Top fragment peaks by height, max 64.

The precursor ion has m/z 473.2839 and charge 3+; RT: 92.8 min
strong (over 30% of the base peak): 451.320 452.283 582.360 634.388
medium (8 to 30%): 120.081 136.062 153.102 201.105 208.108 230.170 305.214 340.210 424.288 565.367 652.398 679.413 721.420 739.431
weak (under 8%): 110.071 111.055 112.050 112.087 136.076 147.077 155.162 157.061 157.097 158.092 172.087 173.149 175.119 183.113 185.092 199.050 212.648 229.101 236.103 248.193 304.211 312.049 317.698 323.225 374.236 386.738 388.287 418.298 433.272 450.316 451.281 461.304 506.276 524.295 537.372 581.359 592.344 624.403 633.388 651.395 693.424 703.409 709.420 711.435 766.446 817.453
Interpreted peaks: 451.320 (y1 +K(+304.21)), 582.360 (y2 +M), 679.413 (y3 +P), 340.210 (y3^2), 766.446 (y4 +S), 452.283 (b1 +(+304.21)-F), 565.367 (b2 +I), 652.398 (b3 +S), 739.431 (b4 +S), 634.388 (b3-H2O), 721.420 (b4-H2O), 424.288 (a1), 537.372 (a2), 624.403 (a3), 711.435 (a4), 709.420 (p^2), 157.097 (internal-SP-CO), 185.092 (internal-SP), 201.105 (internal-PM-CO), 229.101 (internal-PM), 120.081 (immonium F), 305.214 (cleaved tag)
Sequence: (+304.21)-FISSPMK(+304.21)
Assignment confidence: 98%
Modified residues: a TMTpro tag on the N-terminus and a TMTpro tag on K7 | Share of listed intensity explained: 76% | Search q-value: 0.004 | Organism: Homo sapiens | Order not shown by the fragments: none

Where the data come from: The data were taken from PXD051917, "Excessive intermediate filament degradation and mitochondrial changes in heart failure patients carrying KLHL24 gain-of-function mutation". The sample comes from Homo sapiens. Digestion of the proteins employed trypsin. Instrument: Orbitrap Exploris 480; fragmentation: HCD.